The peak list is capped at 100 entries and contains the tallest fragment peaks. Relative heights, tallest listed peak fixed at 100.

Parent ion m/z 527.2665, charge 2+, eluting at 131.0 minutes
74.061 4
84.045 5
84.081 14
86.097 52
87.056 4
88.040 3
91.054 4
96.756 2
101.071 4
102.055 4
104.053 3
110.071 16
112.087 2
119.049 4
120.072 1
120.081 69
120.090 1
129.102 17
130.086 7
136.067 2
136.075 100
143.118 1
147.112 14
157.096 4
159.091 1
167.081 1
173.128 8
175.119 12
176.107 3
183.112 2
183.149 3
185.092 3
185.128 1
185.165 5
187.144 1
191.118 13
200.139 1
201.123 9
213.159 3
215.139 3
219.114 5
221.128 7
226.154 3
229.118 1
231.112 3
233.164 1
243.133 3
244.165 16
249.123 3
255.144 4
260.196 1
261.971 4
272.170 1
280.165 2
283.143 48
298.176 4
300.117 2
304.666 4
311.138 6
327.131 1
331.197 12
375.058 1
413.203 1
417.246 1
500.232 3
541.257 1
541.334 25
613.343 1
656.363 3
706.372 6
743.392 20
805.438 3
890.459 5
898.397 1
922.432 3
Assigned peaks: {"y1": 147.11, "y2": 244.17, "y3": 331.20, "y5": 541.33, "y6": 656.36, "y7": 743.39, "y8": 890.46, "b2": 311.14, "y1-H2O": 129.10, "y1-NH3": 130.09, "y2-H2O": 226.15, "a2": 283.14, "int. SP-CO": 157.10, "int. SP-H2O": 167.08, "int. IS-CO": 173.13, "int. IS-H2O": 183.11, "int. SP": 185.09, "int. IS": 201.12, "int. PIS-H2O": 280.17, "int. PIS": 298.18, "int. SDP": 300.12, "int. SDPI": 413.20, "imm. K-NH3": 84.08, "imm. L/I": 86.10, "imm. D": 88.04, "imm. F": 120.08, "imm. Y": 136.08}
Interpretation: YFSDPISPK - confident, 99%
Modified residues: none | Calculated monoisotopic mass: 1052.5179 Da | Mass error: +0.6 ppm | Intensity explained: 73% | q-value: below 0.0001 | Measured neutral mass: 1052.518 Da | Residues the ladder does not order: P5-I6

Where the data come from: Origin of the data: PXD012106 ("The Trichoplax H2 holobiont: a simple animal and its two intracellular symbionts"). The sample comes from Trichoplax sp. H2. Conditions of this sample: material: whole animals. Cleavage enzyme: trypsin. Mass spectrometer Q Exactive, fragmentation HCD.